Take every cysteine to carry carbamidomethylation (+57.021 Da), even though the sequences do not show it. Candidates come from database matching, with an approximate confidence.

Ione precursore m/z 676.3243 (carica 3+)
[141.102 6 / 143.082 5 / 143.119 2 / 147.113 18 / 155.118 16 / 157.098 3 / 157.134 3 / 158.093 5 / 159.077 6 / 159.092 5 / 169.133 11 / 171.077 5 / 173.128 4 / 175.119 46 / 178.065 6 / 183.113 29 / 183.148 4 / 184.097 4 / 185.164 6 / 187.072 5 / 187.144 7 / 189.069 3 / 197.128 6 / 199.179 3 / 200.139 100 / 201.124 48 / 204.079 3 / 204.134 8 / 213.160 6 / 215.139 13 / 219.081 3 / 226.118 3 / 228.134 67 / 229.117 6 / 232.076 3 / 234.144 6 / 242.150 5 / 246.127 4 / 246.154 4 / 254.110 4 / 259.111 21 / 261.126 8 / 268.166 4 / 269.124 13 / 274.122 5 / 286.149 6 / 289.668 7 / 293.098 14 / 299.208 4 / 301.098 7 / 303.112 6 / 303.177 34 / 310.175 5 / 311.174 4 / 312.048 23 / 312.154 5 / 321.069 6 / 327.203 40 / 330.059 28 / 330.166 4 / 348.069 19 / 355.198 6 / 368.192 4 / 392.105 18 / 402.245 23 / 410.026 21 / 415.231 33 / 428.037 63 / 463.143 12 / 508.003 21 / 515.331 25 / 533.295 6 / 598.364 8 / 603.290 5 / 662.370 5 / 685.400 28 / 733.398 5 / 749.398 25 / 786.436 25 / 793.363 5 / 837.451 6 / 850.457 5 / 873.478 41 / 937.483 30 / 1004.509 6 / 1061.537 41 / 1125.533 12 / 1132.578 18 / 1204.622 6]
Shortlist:
- NIVLCCAAGMSTSM[+15.9949]LVQR - 99%
Theoretical neutral mass: 2025.9468 Da; Bond coverage: 11 of 17; Residues the ladder does not order: N1-I2, L4-A8, G9-M10
Matched peaks:
mz,ion
158.09,y1-NH3+
175.12,y1+
200.14,a2+
228.13,b2+
286.15,y2-NH3+
299.21,a3+
303.11,int. CAA
303.18,y2+
310.18,b3-NH3+
327.20,b3+
392.11,int. CCA
402.25,y3+
463.14,int. CCAA
515.33,y4+
598.36,y5-CH4SO+
662.37,y5+
685.40,y6-CH4SO+
749.40,y6+
850.46,y7+
873.48,y8-CH4SO+
937.48,y8+
1061.54,y10-CH4SO+
1125.53,y10+
1132.58,y11-CH4SO+

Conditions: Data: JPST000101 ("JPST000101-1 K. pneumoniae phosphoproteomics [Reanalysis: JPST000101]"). The sample was prepared from Klebsiella pneumoniae. Recorded for this sample: extract: phosphopeptide enrichment. The sample was digested using trypsin. The spectra were recorded on TripleTOF 5600.